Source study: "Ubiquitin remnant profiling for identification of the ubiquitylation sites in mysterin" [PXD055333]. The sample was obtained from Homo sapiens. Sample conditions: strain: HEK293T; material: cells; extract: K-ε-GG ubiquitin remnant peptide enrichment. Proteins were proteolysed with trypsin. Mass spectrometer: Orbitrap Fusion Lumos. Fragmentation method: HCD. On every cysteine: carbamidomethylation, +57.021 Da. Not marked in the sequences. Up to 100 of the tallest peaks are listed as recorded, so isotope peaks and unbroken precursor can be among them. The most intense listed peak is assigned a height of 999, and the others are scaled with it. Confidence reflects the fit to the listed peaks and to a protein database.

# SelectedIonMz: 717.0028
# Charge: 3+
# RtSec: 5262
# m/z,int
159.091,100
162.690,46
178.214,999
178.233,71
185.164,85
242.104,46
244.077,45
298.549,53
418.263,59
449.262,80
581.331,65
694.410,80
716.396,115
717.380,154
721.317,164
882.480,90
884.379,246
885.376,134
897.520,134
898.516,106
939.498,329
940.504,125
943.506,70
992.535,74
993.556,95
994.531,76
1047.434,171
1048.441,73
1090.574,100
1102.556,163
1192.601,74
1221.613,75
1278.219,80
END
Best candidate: HFLCYYYYGGMIYTGLK (confidence 99%)
Formula: C104H141N21O25S2; Mass error: +0.8 ppm; Cleavages seen: 8 of 16; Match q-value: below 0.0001; Neutral mass: 2147.987 Da
Peak labels:
| m/z | ion |
|---|---|
| 418.263 | y(4) |
| 581.331 | y(5) |
| 694.410 | y(6) |
| 882.480 | y(8) |
| 939.498 | y(9) |
| 1102.556 | y(10) |
| 721.317 | b(5) |
| 884.379 | b(6) |
| 1047.434 | b(7) |
| 885.376 | b(6) 13C |
| 940.504 | y(9) 13C |
| 1048.441 | b(7) 13C |